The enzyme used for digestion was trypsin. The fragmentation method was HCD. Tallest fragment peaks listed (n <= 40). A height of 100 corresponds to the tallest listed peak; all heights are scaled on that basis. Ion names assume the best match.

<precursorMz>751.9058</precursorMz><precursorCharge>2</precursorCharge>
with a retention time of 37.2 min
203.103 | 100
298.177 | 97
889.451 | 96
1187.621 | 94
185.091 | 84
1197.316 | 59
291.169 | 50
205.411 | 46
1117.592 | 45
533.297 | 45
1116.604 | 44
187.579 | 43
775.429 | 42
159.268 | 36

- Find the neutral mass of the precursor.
  With 1.00728 as the proton mass, (m/z − 1.00728) × 2 = 1501.797 Da.

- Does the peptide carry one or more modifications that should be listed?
  No modifications to list.

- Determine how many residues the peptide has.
  The peptide is 14 residues long.

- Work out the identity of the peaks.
  203.103: b2
298.177: b3-18
889.451: y8
1187.621: y11
185.091: b2-18
291.169: y3
533.297: y5
1116.604: y10
775.429: y7

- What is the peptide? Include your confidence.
  1) TTIANINELIEGSK (99%)

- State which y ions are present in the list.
  y3, y5, y7, y8, y10 and y11.

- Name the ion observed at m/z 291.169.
  The peak at m/z 291.169 is the ion y3, which here means the last 3 residues (GSK), charge 1+.

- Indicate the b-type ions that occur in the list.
  b2.